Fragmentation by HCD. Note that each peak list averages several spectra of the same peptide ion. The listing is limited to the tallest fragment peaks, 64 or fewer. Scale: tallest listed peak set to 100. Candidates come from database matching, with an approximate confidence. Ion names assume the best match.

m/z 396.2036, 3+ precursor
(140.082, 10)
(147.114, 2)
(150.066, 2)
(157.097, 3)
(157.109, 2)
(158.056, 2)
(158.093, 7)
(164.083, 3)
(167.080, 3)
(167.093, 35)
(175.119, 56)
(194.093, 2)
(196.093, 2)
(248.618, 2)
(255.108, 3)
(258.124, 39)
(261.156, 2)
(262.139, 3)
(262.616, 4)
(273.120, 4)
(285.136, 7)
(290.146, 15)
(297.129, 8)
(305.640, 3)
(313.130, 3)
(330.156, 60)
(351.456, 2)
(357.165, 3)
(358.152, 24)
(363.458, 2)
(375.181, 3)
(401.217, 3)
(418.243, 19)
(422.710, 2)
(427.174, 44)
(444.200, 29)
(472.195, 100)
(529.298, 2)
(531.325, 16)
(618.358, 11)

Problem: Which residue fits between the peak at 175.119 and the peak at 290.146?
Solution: Gap of 115.027 observed, consistent with residue mass 115.027 for aspartate (D).

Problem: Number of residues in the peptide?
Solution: 9 amino acid residues.

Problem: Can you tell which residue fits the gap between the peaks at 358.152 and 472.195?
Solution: The observed gap, 114.043, agrees with the residue mass of asparagine (N), 114.043.

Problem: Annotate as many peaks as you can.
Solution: 175.119 (y1); 290.146 (y2); 418.243 (y3); 531.325 (y4); 618.358 (y5); 358.152 (b2); 472.195 (b3); 157.109 (y1-H2O); 158.093 (y1-NH3); 273.120 (y2-NH3); 401.217 (y3-NH3); 167.093 (a1); 330.156 (a2); 444.200 (a3)

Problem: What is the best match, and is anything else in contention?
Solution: H[Carbamidomethyl]YNPSLKDR (confidence 0.90); alternatively [Carbamidomethyl]-HYNPSLKDR (confidence 0.10)
The peaks do not settle the modification site.

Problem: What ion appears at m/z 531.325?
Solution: m/z 531.325 = y4; the last 4 residues (LKDR), charge 1+.

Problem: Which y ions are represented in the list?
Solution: y1, y2, y3, y4 and y5.

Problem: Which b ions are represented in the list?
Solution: b2 and b3.

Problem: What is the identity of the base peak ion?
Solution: The peak at m/z 472.195 is assigned to b3, which represents the first 3 residues (HYN), charge 1+.